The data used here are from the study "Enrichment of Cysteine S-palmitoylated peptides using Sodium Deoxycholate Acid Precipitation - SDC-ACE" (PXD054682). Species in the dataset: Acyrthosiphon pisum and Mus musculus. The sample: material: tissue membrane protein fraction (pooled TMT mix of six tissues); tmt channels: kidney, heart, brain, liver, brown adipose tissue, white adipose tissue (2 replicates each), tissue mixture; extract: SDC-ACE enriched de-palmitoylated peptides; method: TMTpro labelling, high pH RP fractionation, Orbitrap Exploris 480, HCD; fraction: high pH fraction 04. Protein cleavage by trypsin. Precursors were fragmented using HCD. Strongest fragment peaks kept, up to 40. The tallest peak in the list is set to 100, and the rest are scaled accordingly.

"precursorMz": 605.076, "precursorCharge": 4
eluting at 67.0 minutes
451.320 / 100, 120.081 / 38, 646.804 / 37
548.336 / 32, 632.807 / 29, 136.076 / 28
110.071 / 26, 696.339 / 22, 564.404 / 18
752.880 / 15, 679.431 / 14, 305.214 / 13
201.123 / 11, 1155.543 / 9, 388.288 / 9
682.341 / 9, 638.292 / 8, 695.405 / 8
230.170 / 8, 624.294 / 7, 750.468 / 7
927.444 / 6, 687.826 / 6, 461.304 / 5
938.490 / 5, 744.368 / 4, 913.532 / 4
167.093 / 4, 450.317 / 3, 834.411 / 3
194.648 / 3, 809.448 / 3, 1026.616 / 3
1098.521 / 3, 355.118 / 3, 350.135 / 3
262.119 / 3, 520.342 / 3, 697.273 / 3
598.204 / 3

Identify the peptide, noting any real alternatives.
DK[+304.2071]FNEC[+57.0215]GHVLYADIK[+304.2071] (99%)

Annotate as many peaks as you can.
immonium H at 110.071, immonium F at 120.081, immonium Y at 136.076, internal FN at 262.119, whole tag at 305.214, internal YAD at 350.135, internal C[+57.0215]GH at 355.118, y1 at 451.320, a2 at 520.342, b2 at 548.336, y2 at 564.404, b8-NH3 2+ at 638.292, b8 2+ at 646.804, y3 at 679.431, b9-NH3 2+ at 687.826, b3 at 695.405, b9 2+ at 696.339, b10-NH3 2+ at 744.368, y4 at 750.468, b10 2+ at 752.880, b4 at 809.448, b11 2+ at 834.411, y5 at 913.532, b13 2+ at 927.444, b5 at 938.490, y6 at 1026.616, b6 at 1098.521, b7 at 1155.543

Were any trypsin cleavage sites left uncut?
The count is 1, after K2.

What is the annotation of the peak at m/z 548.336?
That's b2 at m/z 548.336, in other words the first 2 residues (DK), charge 1+.

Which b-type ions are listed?
b2, b3, b4, b5, b6, b7, b8, b9, b10, b11 and b13.

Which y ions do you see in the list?
y1, y2, y3, y4, y5 and y6.